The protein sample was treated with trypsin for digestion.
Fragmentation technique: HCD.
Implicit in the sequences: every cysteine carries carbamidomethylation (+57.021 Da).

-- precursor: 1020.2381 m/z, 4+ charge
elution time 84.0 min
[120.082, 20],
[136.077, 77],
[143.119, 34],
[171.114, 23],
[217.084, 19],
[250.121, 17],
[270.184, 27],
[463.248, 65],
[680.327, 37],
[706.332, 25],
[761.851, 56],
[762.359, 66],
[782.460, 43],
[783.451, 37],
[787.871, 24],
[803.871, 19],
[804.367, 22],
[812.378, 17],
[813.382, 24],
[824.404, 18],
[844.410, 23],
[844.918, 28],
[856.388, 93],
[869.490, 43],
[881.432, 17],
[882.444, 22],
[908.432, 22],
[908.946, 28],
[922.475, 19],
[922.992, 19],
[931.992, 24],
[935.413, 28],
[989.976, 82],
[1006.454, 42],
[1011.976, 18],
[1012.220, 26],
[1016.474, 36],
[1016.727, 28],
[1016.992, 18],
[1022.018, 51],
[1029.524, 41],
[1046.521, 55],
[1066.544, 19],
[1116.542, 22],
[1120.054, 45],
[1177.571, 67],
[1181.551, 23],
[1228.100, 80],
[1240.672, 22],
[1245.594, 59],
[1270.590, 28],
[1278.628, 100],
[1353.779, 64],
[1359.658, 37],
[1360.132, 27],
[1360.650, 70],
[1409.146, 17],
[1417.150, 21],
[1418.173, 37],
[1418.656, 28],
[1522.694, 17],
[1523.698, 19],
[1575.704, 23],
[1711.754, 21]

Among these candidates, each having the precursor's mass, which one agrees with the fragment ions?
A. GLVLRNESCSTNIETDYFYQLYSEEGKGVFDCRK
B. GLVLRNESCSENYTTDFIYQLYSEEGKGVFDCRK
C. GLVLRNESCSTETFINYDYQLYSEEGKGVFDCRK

B fits best. Counting the matched b and y ions gives 15 for A, 28 for B and 15 for C.

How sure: 0.99
Ion assignments: y21++ = 1278.628 | y16++ = 989.976 | y20++ = 1228.100 | imm(Y) = 136.077 | y19++ = 1177.571 | b13++ iso1 = 762.359 | y3 = 463.248 | b11 = 1245.594 | b13++ = 761.851 | y17++ = 1046.521 | y18++ = 1120.054 | b7 = 782.460 | b8 = 869.490 | b9 = 1029.524 | b12 = 1359.658 | b12++ = 680.327 | a2 = 143.119 | y14++ iso1 = 844.918 | y22++ = 1360.132 | b3 = 270.184 | y12++ = 706.332 | y13++ = 787.871 | b2 = 171.114 | y14++ = 844.410 | b14-NH3++ iso1 = 804.367 | y15++ = 908.432 | b10 = 1116.542 | y23++ = 1417.150 | imm(F) = 120.082 | b14-NH3++ = 803.871 | b13 iso1 = 1523.698 | y9 = 1066.544 | internal ES = 217.084 | y6 = 824.404 | y7 = 881.432 | b13 = 1522.694 | b14++ = 812.378